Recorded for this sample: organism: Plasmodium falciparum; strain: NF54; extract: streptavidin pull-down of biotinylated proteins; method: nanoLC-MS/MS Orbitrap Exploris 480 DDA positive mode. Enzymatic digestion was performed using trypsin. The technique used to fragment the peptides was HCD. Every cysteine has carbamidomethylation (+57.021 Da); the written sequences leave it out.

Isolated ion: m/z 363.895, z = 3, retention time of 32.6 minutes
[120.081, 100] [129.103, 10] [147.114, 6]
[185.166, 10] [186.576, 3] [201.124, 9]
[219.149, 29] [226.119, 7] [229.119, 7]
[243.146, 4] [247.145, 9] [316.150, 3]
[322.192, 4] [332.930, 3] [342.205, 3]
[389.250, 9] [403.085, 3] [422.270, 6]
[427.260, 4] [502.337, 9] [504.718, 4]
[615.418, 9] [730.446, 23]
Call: FVLDLLNKK
Conf.: fairly confident, 90%
Alternative assignments: FVLDIINKK, doubtful, 5%
Leucine and isoleucine cannot be told apart here.
Modified residues: none
Chemical formula: C52H88N12O13
Bonds covered: 6 of 8
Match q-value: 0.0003
Precursor neutral mass: 1088.663 Da
Labelled peaks for the first candidate: imm(F) at 120.081, y1-H2O at 129.103, y1 at 147.114, int(LD-CO) at 201.124, a2 at 219.149, int(LD) at 229.119, int(NK) at 243.146, b2 at 247.145, int(LDL) at 342.205, y3 at 389.250, y7 2+ at 422.270, y4 at 502.337, y5 at 615.418, y6 at 730.446